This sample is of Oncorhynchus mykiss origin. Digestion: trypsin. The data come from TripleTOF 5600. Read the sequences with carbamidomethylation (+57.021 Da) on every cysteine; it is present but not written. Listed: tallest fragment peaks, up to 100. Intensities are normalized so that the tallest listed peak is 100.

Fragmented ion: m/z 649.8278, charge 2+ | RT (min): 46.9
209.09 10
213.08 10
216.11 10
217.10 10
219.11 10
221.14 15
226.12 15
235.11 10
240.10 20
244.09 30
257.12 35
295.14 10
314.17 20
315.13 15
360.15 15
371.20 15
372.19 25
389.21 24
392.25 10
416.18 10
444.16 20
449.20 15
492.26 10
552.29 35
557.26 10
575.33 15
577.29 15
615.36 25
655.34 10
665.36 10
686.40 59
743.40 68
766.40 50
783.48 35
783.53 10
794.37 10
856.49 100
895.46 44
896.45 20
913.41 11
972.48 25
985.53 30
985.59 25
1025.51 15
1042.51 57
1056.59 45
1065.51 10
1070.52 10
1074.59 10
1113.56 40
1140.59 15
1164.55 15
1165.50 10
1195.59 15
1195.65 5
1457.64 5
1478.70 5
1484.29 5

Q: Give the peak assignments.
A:
389.21 y3 +QNK
665.36 y5 +LY
766.40 y6 +T
895.46 y7 +E
1042.51 y8 +F
1113.56 y9 +A
257.12 b3 +NAA
371.20 y3-H2O
372.19 y3-NH3
1025.51 y8-NH3
240.10 b3-NH3
449.20 int(AFET)

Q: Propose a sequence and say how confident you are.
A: NAAFETLYQNK
Confidence: high

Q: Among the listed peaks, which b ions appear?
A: b3.